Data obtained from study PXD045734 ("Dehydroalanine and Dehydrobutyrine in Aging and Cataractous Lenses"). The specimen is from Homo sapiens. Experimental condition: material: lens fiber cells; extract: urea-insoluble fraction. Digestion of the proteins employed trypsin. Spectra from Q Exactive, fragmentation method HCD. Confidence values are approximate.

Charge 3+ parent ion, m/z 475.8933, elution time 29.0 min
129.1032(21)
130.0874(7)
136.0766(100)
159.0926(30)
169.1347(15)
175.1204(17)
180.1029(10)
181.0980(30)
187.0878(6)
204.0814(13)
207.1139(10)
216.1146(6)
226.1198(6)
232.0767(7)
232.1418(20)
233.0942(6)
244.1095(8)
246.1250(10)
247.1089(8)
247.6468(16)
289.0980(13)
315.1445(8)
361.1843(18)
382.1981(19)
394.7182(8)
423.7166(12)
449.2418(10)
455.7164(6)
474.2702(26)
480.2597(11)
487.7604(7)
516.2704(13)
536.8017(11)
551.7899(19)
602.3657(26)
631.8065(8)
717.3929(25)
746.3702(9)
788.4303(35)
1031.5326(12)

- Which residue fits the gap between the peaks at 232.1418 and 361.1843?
  The spacing of 129.0425 matches glutamine (Q) with deamidation, whose residue mass is 129.0426.

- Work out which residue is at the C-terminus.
  Arginine [R].

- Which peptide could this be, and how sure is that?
  YC(cam)AGWADKIQ(deam)GR
Conf.: firm

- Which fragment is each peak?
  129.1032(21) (n/a)
130.0874(7) (n/a)
136.0766(100) (imm. Y)
159.0926(30) (imm. W)
169.1347(15) (n/a)
175.1204(17) (y(1))
180.1029(10) (n/a)
181.0980(30) (y(3)++)
187.0878(6) (n/a)
204.0814(13) (C(cam)A-CO internal)
207.1139(10) (n/a)
216.1146(6) (GW-CO internal)
226.1198(6) (n/a)
232.0767(7) (C(cam)A internal)
232.1418(20) (y(2))
233.0942(6) (n/a)
244.1095(8) (GW internal)
246.1250(10) (n/a)
247.1089(8) (n/a)
247.6468(16) (n/a)
289.0980(13) (C(cam)AG internal)
315.1445(8) (AGW internal)
361.1843(18) (y(3))
382.1981(19) (n/a)
394.7182(8) (y(7)++)
423.7166(12) (n/a)
449.2418(10) (n/a)
455.7164(6) (n/a)
474.2702(26) (y(4))
480.2597(11) (n/a)
487.7604(7) (y(8)++)
516.2704(13) (y(9)++)
536.8017(11) (n/a)
551.7899(19) (y(10)++)
602.3657(26) (y(5))
631.8065(8) (y(11)++)
717.3929(25) (y(6))
746.3702(9) (n/a)
788.4303(35) (y(7))
1031.5326(12) (y(9))

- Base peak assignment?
  mz=136.0766; ion=imm. Y; description=the immonium ion of tyrosine

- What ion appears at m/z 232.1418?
  What appears at m/z 232.1418 is y(2), namely the last 2 residues (GR), charge 1+.

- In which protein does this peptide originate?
  Aldehyde dehydrogenase 1A1 (ALDH1A1, P00352), residues 132 to 143.

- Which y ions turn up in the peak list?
  y1, y2, y3, y4, y5, y6, y7, y8, y9, y10 and y11.